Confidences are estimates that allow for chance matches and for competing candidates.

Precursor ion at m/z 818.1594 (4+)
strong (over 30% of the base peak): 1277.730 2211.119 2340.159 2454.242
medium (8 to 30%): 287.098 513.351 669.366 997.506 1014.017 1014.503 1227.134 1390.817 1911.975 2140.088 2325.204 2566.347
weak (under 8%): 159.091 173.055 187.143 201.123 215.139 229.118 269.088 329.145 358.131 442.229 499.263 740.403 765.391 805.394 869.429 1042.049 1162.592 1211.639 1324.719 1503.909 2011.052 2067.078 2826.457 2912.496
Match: DGNASGTTLLEALDC(+305.07)ILPPTRPTDKPLR
Match confidence: 0.90
Other candidates: nothing close
Mods: glutathionylation on C15; Bond coverage: 14 of 27; Precursor neutral mass: 3268.608 Da
Peaks accounted for: 173.055 -> b2; 187.143 -> int(TL-28); 201.123 -> int(LD-28); 215.139 -> int(TL); 229.118 -> int(LD); 269.088 -> b3-18; 287.098 -> b3; 358.131 -> b4; 442.229 -> int(PTDK); 513.351 -> y4; 1014.017 -> y15^2; 1227.134 -> y19^2; 1277.730 -> y11; 1390.817 -> y12; 1503.909 -> y13; 1911.975 -> y14; 2140.088 -> y16; 2211.119 -> y17; 2340.159 -> y18; 2566.347 -> y20; 2912.496 -> y24

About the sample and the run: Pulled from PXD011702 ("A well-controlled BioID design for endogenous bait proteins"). The sample was taken from Homo sapiens. Experimental condition: strain: HCT116; material: cells; treatment: doxorubicin and biotin; dose: doxorubicin 1 µM; biotin 50 µM; time: 24 h; medium: McCoy's 5A with dialyzed FBS; extract: streptavidin enrichment of biotinylated proteins. Protein cleavage by trypsin. What were the spectra measured on? Q Exactive. Fragment m/z values are singly charged equivalents where a charge could be assigned, and as recorded otherwise.